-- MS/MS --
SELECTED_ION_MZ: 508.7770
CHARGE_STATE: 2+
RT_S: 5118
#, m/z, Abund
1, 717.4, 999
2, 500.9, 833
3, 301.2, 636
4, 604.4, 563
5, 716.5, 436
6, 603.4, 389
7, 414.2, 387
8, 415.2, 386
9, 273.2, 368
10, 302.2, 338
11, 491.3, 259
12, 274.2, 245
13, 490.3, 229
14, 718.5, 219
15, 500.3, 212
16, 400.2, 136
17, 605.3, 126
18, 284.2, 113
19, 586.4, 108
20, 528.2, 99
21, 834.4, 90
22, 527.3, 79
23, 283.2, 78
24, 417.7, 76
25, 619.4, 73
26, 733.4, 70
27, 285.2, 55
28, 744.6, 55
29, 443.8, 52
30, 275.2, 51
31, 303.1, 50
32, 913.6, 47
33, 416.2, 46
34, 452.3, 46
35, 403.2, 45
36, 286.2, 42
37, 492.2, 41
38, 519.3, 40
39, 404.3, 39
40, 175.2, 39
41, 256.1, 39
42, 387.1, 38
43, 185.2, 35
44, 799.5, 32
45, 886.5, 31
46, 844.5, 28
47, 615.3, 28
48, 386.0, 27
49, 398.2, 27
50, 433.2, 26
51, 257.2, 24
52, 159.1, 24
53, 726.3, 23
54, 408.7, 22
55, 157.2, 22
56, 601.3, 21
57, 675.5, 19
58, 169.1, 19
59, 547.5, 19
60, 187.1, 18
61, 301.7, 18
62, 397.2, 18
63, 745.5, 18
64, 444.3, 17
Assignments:
m/z 175.2: y(1) +R
m/z 403.2: y(3) +EV
m/z 490.3: y(4) +S
m/z 603.4: y(5) +L
m/z 716.5: y(6) +I
m/z 301.2: b(2) +NW
m/z 414.2: b(3) +I
m/z 527.3: b(4) +L
m/z 157.2: y(1)-H2O
m/z 256.1: y(2)-H2O
m/z 283.2: b(2)-H2O
m/z 284.2: b(2)-NH3
m/z 397.2: b(3)-NH3
m/z 273.2: a(2)
m/z 586.4: y(5)-NH3 or a(5)
m/z 159.1: immonium W
Putative peptide: NWILSEVR, near certain
Chemical formula: C46H73N13O13; Theoretical neutral mass: 1015.5451 Da; Explained intensity: 34%; Source protein: Pyruvate phosphate dikinase AMP/ATP-binding domain-containing protein (AB1Y20_016563, A0AB34IA73); Residues: 483-490; Organism: Prymnesium parvum

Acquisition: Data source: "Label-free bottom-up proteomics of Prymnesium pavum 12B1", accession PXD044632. The sample originates from Prymnesium parvum. enzyme=trypsin. The spectra come from Orbitrap Fusion, and fragmentation was by CID. Expect fragment mass errors of up to 0.5 m/z.